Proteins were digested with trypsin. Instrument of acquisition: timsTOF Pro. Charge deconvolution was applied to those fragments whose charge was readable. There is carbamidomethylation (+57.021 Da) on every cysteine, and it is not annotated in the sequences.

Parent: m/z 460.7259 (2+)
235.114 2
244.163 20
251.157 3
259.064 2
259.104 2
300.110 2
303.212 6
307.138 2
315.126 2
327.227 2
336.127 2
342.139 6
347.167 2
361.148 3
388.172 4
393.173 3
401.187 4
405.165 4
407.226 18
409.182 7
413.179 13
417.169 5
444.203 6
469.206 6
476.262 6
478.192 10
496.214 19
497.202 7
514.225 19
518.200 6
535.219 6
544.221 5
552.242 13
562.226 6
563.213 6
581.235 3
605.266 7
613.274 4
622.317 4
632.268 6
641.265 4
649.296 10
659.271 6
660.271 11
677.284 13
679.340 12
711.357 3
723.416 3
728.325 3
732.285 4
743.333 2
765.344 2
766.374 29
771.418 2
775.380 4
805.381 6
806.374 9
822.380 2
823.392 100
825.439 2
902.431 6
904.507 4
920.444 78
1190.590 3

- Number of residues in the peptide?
  It contains 9 residues.

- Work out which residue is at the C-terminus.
  Lysine, i.e. K.

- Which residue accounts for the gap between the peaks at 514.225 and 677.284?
  Peak-to-peak difference 163.059; matches tyrosine (Y), residue mass 163.063.

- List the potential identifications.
  PGSGNTYPK, probability 99%

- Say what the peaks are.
  - 244.163: y2
- 259.104: internal SGN
- 407.226: y3
- 413.179: b5
- 496.214: b6-H2O
- 497.202: b6-NH3
- 514.225: b6
- 622.317: y5
- 649.296: a7
- 659.271: b7-H2O
- 660.271: b7-NH3
- 677.284: b7
- 679.340: y6
- 766.374: y7
- 805.381: y8-H2O
- 806.374: y8-NH3
- 823.392: y8
- 920.444: precursor